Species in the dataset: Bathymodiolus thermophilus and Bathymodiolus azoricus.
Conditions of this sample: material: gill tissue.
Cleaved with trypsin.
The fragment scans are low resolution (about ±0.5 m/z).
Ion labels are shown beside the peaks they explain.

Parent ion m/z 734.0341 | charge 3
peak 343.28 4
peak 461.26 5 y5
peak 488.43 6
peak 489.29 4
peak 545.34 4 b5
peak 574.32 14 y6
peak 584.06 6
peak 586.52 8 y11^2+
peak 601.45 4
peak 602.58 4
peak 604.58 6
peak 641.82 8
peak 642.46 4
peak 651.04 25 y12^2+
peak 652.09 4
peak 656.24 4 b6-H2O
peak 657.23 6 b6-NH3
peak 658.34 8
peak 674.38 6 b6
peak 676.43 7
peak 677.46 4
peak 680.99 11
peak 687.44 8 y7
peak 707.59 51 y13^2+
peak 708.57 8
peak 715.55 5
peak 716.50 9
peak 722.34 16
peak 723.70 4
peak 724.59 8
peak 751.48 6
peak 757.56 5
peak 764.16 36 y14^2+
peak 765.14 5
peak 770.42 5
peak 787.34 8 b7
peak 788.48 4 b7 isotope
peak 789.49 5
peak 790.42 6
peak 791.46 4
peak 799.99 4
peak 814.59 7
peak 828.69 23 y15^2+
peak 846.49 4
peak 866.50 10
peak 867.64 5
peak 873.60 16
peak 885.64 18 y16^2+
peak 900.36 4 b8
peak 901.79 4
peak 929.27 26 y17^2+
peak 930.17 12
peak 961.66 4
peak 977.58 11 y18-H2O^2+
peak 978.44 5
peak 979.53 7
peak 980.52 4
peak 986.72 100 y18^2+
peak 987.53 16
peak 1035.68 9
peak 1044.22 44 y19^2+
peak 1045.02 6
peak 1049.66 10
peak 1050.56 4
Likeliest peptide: IDDSNEIIEFEHAIIAAGSR (near certain)
PTMs: none
Formula: C95H150N26O34
Mass error: -0.1 ppm
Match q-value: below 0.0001
Residues the ladder does not order: F10-A13, A16-R20